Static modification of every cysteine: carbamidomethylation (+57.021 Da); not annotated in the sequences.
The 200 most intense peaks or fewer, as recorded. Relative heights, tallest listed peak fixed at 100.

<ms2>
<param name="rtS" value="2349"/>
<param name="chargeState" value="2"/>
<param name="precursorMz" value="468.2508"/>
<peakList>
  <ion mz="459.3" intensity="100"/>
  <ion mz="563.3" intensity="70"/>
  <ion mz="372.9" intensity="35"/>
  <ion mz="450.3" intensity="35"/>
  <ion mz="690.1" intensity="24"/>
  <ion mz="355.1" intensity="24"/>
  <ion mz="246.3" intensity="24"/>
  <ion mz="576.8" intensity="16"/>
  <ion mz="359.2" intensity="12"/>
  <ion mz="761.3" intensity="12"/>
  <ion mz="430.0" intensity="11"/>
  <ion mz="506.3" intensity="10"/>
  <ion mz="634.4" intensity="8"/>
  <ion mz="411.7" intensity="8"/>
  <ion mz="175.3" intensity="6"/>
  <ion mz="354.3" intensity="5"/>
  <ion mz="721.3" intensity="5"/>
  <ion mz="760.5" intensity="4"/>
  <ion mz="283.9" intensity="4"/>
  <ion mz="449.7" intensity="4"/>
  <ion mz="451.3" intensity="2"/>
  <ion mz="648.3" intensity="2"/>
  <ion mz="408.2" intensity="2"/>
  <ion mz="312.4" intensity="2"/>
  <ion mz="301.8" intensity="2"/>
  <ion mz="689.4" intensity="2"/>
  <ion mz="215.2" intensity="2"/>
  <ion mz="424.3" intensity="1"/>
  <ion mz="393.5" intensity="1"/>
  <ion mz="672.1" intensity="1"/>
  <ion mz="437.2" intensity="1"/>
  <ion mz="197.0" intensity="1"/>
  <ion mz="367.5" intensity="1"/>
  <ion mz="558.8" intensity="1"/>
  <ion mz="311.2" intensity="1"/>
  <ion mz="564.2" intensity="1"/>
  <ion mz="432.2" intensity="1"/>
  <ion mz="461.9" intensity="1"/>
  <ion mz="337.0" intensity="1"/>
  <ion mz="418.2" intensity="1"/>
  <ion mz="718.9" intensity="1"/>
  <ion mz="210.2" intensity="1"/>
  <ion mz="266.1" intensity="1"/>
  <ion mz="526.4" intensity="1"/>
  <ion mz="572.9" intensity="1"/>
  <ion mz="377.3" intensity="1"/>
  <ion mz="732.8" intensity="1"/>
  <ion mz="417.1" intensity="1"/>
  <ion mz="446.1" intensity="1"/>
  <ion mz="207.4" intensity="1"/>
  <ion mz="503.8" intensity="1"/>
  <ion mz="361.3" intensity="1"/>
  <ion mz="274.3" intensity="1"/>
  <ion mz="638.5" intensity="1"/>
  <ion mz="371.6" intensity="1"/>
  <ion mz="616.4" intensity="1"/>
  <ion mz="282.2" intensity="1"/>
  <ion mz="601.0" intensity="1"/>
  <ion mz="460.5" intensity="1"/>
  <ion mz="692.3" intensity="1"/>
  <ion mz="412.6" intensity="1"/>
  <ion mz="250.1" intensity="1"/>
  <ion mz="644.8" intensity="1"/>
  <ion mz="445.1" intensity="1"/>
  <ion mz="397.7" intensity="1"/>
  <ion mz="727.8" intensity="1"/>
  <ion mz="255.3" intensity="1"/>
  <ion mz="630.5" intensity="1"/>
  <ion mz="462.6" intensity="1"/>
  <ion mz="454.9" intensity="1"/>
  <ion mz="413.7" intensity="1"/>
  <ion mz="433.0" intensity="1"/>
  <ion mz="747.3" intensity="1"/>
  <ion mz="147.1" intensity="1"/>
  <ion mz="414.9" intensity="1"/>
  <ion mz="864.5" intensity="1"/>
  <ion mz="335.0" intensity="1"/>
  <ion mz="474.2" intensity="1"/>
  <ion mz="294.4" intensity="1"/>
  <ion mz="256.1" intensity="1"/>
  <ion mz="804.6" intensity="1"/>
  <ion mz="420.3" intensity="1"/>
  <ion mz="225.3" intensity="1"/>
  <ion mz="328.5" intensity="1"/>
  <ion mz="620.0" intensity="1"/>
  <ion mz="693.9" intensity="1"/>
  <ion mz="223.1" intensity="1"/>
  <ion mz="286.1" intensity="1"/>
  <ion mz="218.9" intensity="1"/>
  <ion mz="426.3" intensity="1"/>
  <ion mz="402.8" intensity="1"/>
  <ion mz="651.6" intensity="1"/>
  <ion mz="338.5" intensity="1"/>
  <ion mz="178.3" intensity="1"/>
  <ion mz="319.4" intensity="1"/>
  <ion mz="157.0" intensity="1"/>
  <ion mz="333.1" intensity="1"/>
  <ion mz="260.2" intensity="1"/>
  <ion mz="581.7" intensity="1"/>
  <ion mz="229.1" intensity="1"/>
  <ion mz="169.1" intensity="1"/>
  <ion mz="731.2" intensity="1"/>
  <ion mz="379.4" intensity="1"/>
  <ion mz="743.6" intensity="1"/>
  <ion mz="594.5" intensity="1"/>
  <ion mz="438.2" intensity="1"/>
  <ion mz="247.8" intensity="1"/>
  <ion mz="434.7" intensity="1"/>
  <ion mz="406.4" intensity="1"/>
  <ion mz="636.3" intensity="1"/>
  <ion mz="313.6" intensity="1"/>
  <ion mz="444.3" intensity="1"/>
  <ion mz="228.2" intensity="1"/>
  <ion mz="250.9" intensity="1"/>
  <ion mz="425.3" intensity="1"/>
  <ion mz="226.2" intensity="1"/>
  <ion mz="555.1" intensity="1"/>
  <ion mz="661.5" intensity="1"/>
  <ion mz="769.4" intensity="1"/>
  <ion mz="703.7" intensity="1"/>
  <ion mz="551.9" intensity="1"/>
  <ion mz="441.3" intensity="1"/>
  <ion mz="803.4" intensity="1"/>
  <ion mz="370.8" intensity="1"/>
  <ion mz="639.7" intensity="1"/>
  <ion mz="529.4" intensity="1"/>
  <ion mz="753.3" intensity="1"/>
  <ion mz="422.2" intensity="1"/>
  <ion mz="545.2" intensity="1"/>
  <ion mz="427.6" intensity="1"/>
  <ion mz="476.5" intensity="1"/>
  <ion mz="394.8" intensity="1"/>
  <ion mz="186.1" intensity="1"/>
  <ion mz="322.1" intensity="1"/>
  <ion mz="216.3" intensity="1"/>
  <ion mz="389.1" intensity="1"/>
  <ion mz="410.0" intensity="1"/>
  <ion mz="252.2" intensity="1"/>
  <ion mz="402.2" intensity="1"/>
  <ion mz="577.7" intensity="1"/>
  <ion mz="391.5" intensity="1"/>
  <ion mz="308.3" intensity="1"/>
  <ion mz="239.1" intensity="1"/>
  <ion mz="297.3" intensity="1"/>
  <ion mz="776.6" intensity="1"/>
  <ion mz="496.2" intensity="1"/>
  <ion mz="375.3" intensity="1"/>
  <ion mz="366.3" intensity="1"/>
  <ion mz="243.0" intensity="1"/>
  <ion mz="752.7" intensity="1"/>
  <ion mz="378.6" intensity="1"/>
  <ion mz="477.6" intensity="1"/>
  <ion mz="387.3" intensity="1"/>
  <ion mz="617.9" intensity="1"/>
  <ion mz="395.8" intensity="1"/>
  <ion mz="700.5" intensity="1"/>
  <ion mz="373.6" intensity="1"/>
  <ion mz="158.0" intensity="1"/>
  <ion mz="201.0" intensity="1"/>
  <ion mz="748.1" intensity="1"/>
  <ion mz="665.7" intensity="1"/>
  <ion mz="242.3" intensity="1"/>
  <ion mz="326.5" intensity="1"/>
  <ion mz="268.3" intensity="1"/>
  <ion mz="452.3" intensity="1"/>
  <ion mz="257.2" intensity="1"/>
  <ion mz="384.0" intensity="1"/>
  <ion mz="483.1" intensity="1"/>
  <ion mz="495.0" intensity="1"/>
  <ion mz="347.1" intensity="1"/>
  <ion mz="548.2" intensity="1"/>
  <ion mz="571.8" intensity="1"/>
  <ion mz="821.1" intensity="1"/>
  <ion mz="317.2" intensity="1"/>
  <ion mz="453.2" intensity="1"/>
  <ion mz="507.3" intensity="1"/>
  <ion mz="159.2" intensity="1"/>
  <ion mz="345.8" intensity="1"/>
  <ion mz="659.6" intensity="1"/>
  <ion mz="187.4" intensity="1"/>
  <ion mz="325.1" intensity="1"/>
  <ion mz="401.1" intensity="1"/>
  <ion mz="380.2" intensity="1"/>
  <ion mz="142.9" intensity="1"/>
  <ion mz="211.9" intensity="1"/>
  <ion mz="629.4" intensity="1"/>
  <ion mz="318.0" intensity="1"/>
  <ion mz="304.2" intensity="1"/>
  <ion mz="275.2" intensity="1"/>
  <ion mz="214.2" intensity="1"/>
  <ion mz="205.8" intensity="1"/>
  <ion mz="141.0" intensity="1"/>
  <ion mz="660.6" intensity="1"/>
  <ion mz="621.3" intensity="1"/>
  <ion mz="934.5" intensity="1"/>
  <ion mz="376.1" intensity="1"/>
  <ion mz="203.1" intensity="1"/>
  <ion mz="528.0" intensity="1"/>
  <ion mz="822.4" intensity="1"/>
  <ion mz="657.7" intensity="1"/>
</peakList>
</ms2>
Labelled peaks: y2 (246.3) | y3 (359.2) | y4 (506.3) | y5 (563.3) | y6 (634.4) | y7 (721.3) | y8(2+) (411.7) | b4 (372.9) | b5 (430.0) | b7 (690.1) | b8 (761.3) | b3-H2O (283.9) | b4-H2O (355.1) | precursor-H2O(2+) (459.3) | y4 13C (507.3) | y5 13C (564.2)
Candidates, best first: {"(ac)-ATSAGFLAR": "99%"}
Mods: acetylation on the N-terminus | Formula: C41H66N12O13 | Matched intensity: 71% | Bond coverage: 8 of 8 | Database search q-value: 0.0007 | From protein: NADH dehydrogenase [ubiquinone] 1 beta subcomplex subunit 9 (Os06g0714100, A0A0P0X117) | Residues: 2-10 | Species: Oryza sativa | Neutral mass: 934.487 Da | Residues whose order the peaks leave open: none

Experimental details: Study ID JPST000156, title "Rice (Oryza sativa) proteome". The material is from Oryza sativa. The digest was prepared with trypsin. These are CID spectra acquired on LTQ Orbitrap. MS2 resolution: low (0.5 m/z tolerance).